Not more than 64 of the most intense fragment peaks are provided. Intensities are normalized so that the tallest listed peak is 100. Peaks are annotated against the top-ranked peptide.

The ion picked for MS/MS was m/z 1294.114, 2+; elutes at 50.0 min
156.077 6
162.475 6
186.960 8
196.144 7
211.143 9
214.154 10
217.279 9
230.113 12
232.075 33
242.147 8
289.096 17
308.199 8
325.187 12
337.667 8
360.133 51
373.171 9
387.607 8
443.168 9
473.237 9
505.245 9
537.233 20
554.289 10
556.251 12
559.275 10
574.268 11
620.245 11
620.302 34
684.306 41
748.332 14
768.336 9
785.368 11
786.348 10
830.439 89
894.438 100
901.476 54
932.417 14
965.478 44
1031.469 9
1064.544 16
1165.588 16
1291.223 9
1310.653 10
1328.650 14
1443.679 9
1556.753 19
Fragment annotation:
537.233: y4
684.306: y5
894.438: y7
965.478: y8
1064.544: y9
1165.588: y10
1328.650: y11
1443.679: y12
1556.753: y13
232.075: b2
360.133: b3
574.268: b5
932.417: b8
1031.469: b9
373.171: y3-NH3
473.237: y4-CH4SO
620.302: y5-CH4SO
830.439: y7-CH4SO
901.476: y8-CH4SO
1310.653: y11-H2O
556.251: b5-H2O
785.368: b7-H2O
786.348: b7-NH3
211.143: internal-PI
230.113: internal-TQ
289.096: internal-C[+57.0215]Q
505.245: internal-PIFM[+15.9949]
748.332: internal-PIFM[+15.9949]QD
Candidates:
* AC[+57.0215]QITQTEVIDYTVAPIFM[+15.9949]QDK (prob. 0.90)
Mods: carbamidomethylation on C2 and oxidation on M19
Calculated mass: 2586.2346 Da
Backbone bonds with an ion: 13 of 21
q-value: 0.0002
From protein: GH3 auxin-responsive promoter (Fjoh_1713, A5FJ81)
Location: 390-411
Protein's organism: Flavobacterium johnsoniae
Neutral mass: 2586.213 Da
Order not fixed by the main ion series: A1-C2, I4-T5, Q6-E8, P16-I17, M19-K22

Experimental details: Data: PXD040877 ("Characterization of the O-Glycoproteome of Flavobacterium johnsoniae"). The sample derives from Flavobacterium johnsoniae UW101. Sample details: strain: UW101; extract: SDS-PAGE gel bands, trypsin digest. Peptides were produced with trypsin as the protease. MS used: Orbitrap Fusion Lumos.